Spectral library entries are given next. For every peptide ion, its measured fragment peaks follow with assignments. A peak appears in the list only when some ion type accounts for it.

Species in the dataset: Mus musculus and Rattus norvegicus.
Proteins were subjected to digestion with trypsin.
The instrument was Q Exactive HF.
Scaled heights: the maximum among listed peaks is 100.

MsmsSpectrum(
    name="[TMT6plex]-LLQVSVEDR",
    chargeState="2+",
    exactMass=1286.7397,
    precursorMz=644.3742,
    mz=[112.086, 158.091, 159.112, 175.118, 187.107, 230.169, 242.148, 273.118, 290.144, 315.258, 343.252, 456.336, 584.394, 605.286, 683.461, 704.355, 770.491, 832.411, 869.564, 945.496, 998.608, 1113.629],
    intensity=[4, 14, 11, 63, 2, 100, 17, 4, 34, 26, 47, 26, 41, 4, 14, 11, 13, 5, 5, 21, 25, 21],
    ann=["R-NH3 immonium", "y1-NH3", "internal-VS-CO", "y1", "internal-VS", "whole tag", "internal-LQ", "y2-NH3", "y2", "a1", "b1", "b2", "b3", "y5", "b4", "y6", "b5", "y7", "b6", "y8", "b7", "b8"]
)
Posterior probability: 0.99

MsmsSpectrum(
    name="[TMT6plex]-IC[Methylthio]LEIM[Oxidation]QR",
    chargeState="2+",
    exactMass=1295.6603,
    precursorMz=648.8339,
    mz=[112.086, 158.091, 175.118, 230.169, 286.150, 303.176, 315.257, 343.252, 492.249, 499.296, 605.331, 616.835, 639.828, 706.379, 734.373, 819.464, 847.457, 890.422, 930.495, 954.418],
    intensity=[1, 3, 10, 61, 7, 1, 9, 12, 10, 7, 5, 100, 2, 3, 16, 6, 4, 4, 3, 1],
    ann=["R-NH3 immonium", "y1-NH3", "y1", "whole tag", "y2-NH3", "y2", "a1", "b1", "b2", "y4-CH4SO", "b3", "p-CH4SO²⁺", "p-H2O²⁺", "a4", "b4", "a5", "b5", "y7-CH4SO", "b6-CH4SO", "y7"]
)
Posterior probability: 0.99

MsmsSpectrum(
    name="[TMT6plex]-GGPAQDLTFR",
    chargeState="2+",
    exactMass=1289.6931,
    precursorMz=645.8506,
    mz=[112.086, 120.080, 141.101, 155.080, 158.091, 169.095, 175.118, 221.127, 226.117, 230.169, 244.091, 249.122, 259.195, 287.190, 305.158, 316.216, 344.211, 406.205, 412.180, 423.230, 484.307, 512.299, 536.316, 636.843, 640.358, 755.383, 868.461, 969.514],
    intensity=[6, 38, 5, 5, 22, 3, 42, 18, 5, 100, 6, 3, 4, 15, 18, 12, 41, 5, 5, 5, 11, 26, 61, 4, 5, 69, 7, 7],
    ann=["R-NH3 immonium", "F immonium", "internal-PA-CO", "internal-GP", "y1-NH3", "internal-PA", "y1", "internal-TF-CO", "internal-GPA", "whole tag", "internal-QD", "internal-TF", "a1", "b1", "y2-NH3", "a2", "b2", "y3-NH3", "internal-PAQD", "y3", "a4", "b4", "y4", "p-H2O²⁺", "b5", "b6", "b7", "b8"]
)
Posterior probability: 0.99

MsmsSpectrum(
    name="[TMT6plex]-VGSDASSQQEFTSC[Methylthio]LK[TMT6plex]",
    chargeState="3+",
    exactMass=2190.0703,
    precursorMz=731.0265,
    mz=[120.080, 216.097, 230.112, 230.169, 231.111, 240.096, 249.121, 257.123, 258.107, 301.242, 329.236, 344.154, 376.273, 386.257, 445.295, 473.289, 489.357, 588.316, 638.353, 659.352, 718.390, 725.385, 728.373, 746.384, 805.422, 815.406, 826.431, 833.416, 933.483, 943.465, 955.486, 961.472, 973.499, 1089.530, 1102.542, 1218.572],
    intensity=[40, 11, 5, 76, 6, 18, 7, 5, 15, 15, 19, 6, 67, 7, 3, 9, 40, 100, 36, 51, 8, 47, 14, 46, 10, 11, 47, 24, 5, 6, 6, 32, 23, 12, 14, 16],
    ann=["F immonium", "internal-SQ", "internal-QE-CO", "whole tag", "internal-FT-H2O", "internal-QE-H2O", "internal-FT", "internal-QQ", "internal-QE", "a1", "b1", "internal-SQQ", "y1", "b2", "a3", "b3", "y2", "b4", "y3", "b5", "a6", "y4", "b6-H2O", "b6", "a7", "b7-H2O", "y5", "b7", "a8", "b8-H2O", "y6-H2O", "b8", "y6", "b9", "y7", "b10"]
)
Posterior probability: 0.99